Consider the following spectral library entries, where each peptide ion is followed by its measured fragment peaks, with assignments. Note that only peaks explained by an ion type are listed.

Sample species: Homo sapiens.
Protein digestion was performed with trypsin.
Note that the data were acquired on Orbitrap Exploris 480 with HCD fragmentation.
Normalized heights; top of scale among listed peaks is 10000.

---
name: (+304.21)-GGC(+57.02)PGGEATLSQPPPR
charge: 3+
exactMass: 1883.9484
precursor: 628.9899
peakList:
  - [112.087, 265, "immonium R-NH3"]
  - [145.097, 183, "internal AT-CO"]
  - [155.081, 1218, "internal PG"]
  - [158.092, 285, "y(1)-NH3+"]
  - [159.076, 256, "internal GE-CO"]
  - [173.092, 456, "internal AT"]
  - [175.119, 1573, "y(1)+"]
  - [183.076, 313, "internal EA-H2O"]
  - [187.071, 947, "internal GE"]
  - [187.144, 742, "internal TL-CO"]
  - [195.112, 436, "internal PP"]
  - [201.087, 269, "internal EA"]
  - [212.103, 1428, "internal PGG"]
  - [215.139, 337, "internal TL"]
  - [216.097, 451, "internal SQ"]
  - [233.642, 613, "y(4)++"]
  - [244.092, 258, "internal GGE"]
  - [255.145, 433, "y(2)-NH3+"]
  - [258.108, 216, "internal GEA"]
  - [272.171, 797, "y(2)+"]
  - [305.214, 586, "whole tag"]
  - [313.150, 820, "internal SQP"]
  - [341.145, 2488, "internal PGGE"]
  - [351.215, 178, "y(3)-H2O+"]
  - [352.197, 1371, "y(3)-NH3+"]
  - [362.235, 464, "b(1)+"]
  - [369.224, 1644, "y(3)+"]
  - [412.182, 309, "internal PGGEA"]
  - [419.256, 1409, "b(2)+"]
  - [448.266, 174, "y(4)-H2O+"]
  - [449.250, 1636, "y(4)-NH3+"]
  - [466.276, 7695, "y(4)+"]
  - [551.292, 2678, "a(3)+"]
  - [577.308, 555, "y(5)-NH3+"]
  - [579.287, 10000, "b(3)+"]
  - [594.335, 670, "y(5)+"]
  - [681.366, 3835, "y(6)+"]
  - [733.361, 1713, "b(5)+"]
  - [762.388, 188, "a(6)+"]
  - [790.382, 1824, "b(6)+"]
  - [794.450, 1765, "y(7)+"]
  - [891.428, 404, "a(7)+"]
  - [895.498, 2031, "y(8)+"]
  - [919.424, 1350, "b(7)+"]
  - [948.526, 228, "y(9)-H2O+"]
  - [966.535, 1472, "y(9)+"]
  - [990.462, 441, "b(8)+"]
  - [1073.499, 655, "b(9)-H2O+"]
  - [1091.508, 217, "b(9)+"]
  - [1095.577, 305, "y(10)+"]
  - [1152.600, 472, "y(11)+"]
  - [1191.610, 184, "y(12)-H2O+"]
  - [1209.621, 273, "y(12)+"]
ID confidence: 0.99

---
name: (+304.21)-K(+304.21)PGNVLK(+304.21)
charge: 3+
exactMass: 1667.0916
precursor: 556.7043
peakList:
  - [269.124, 1735, "internal PGN"]
  - [305.214, 4838, "whole tag"]
  - [368.192, 1517, "internal PGNV"]
  - [369.262, 3381, "b(1)++"]
  - [446.299, 347, "b(3)++"]
  - [451.320, 5815, "y(1)+"]
  - [481.276, 628, "internal PGNVL"]
  - [503.320, 2208, "b(4)++"]
  - [552.855, 1978, "b(5)++"]
  - [564.404, 3704, "y(2)+"]
  - [609.396, 1030, "b(6)++"]
  - [663.471, 987, "y(3)+"]
  - [709.521, 659, "a(1)+"]
  - [737.516, 3040, "b(1)+"]
  - [834.540, 953, "y(5)+"]
  - [914.566, 397, "y(6)-NH3+"]
  - [931.589, 10000, "y(6)+"]
  - [1005.635, 621, "b(4)+"]
ID confidence: 0.99

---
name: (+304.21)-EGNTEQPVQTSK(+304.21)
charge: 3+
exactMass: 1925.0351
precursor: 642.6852
peakList:
  - [169.133, 9871, "internal PV-CO"]
  - [197.128, 3717, "internal PV"]
  - [202.119, 385, "internal QT-CO"]
  - [212.103, 810, "internal QT-H2O"]
  - [213.087, 1330, "internal TE-H2O"]
  - [228.134, 769, "internal VQ"]
  - [230.113, 787, "internal QT"]
  - [231.097, 750, "internal TE"]
  - [240.098, 1451, "internal EQ-H2O"]
  - [258.108, 608, "internal EQ"]
  - [269.679, 1075, "y(2)++"]
  - [305.214, 2308, "whole tag"]
  - [325.187, 3227, "internal QPV"]
  - [375.227, 2288, "y(4)-H2O++"]
  - [406.262, 396, "a(1)+"]
  - [434.257, 3677, "b(1)+"]
  - [451.319, 6348, "y(1)+"]
  - [473.267, 614, "b(2)-H2O+"]
  - [482.293, 540, "y(6)++"]
  - [491.278, 1954, "b(2)+"]
  - [520.342, 420, "y(2)-H2O+"]
  - [537.316, 456, "y(7)-H2O++"]
  - [538.352, 8541, "y(2)+"]
  - [577.327, 828, "a(3)+"]
  - [605.321, 6620, "b(3)+"]
  - [621.388, 640, "y(3)-H2O+"]
  - [639.399, 8624, "y(3)+"]
  - [678.376, 1199, "a(4)+"]
  - [688.358, 2782, "b(4)-H2O+"]
  - [706.368, 6076, "b(4)+"]
  - [749.447, 1640, "y(4)-H2O+"]
  - [750.430, 3442, "y(4)-NH3+"]
  - [767.458, 5868, "y(4)+"]
  - [807.415, 2244, "a(5)+"]
  - [817.400, 1050, "b(5)-H2O+"]
  - [818.389, 434, "b(5)-NH3+"]
  - [835.411, 10000, "b(5)+"]
  - [866.525, 1218, "y(5)+"]
  - [935.474, 2146, "a(6)+"]
  - [945.458, 614, "b(6)-H2O+"]
  - [945.568, 401, "y(6)-H2O+"]
  - [946.445, 446, "b(6)-NH3+"]
  - [963.470, 8943, "b(6)+"]
  - [963.577, 1909, "y(6)+"]
  - [1159.594, 416, "b(8)+"]
ID confidence: 0.99

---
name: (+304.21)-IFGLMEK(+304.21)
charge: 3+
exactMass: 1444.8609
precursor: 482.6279
peakList:
  - [120.081, 2277, "immonium F"]
  - [226.164, 497, "y(1)++"]
  - [233.096, 749, "internal ME-CO"]
  - [261.090, 394, "internal ME"]
  - [281.680, 617, "y(2)-H2O++"]
  - [305.215, 2433, "whole tag"]
  - [390.304, 2549, "a(1)+"]
  - [418.299, 5083, "b(1)+"]
  - [451.320, 5435, "y(1)+"]
  - [537.371, 308, "a(2)+"]
  - [562.352, 1059, "y(2)-H2O+"]
  - [565.367, 2544, "b(2)+"]
  - [580.363, 4456, "y(2)+"]
  - [594.392, 298, "a(3)+"]
  - [622.388, 10000, "b(3)+"]
  - [707.478, 2279, "a(4)+"]
  - [711.403, 1102, "y(3)+"]
  - [735.473, 3186, "b(4)+"]
  - [866.513, 153, "b(5)+"]
ID confidence: 0.99